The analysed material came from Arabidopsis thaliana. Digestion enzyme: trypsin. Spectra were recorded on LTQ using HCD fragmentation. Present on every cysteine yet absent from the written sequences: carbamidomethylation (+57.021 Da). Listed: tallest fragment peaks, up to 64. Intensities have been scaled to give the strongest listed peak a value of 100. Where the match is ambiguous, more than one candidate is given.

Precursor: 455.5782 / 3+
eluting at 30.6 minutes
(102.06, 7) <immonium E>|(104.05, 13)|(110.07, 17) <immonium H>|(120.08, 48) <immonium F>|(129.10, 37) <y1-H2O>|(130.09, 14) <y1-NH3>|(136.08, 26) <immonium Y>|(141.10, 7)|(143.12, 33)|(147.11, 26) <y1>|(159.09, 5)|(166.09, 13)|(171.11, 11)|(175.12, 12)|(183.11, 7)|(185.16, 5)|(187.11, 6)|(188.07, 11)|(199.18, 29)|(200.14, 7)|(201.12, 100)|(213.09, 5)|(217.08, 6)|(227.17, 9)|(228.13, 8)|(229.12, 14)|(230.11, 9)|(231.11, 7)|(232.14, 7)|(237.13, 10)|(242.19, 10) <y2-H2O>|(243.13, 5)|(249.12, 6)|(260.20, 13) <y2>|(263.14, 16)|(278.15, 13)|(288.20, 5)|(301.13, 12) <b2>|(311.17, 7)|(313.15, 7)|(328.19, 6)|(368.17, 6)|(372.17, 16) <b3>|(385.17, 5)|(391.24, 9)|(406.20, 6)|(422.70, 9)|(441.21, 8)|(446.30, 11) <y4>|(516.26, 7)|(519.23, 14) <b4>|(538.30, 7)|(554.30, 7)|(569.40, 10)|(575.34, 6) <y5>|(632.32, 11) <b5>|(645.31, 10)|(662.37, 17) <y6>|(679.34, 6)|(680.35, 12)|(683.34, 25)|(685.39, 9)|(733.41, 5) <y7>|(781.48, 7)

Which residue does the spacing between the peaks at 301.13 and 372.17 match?
The distance between the peaks is 71.04, which fits the residue mass of alanine (A), 71.04.

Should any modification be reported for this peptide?
No, none to report.

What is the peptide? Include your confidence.
1. YHAFLASESVIK 99%

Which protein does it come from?
Large ribosomal subunit protein uL1z (RPL10AA, Q8VZB9), residues 106 to 117; number of other genes with the same peptide: 1.

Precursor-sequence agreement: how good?
The mass error is -0.6 ppm, as the calculated m/z is 455.5785.

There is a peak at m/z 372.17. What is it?
m/z 372.17 is assigned as b3, that is, the first 3 residues (YHA), charge 1+.

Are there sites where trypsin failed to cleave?
There are none.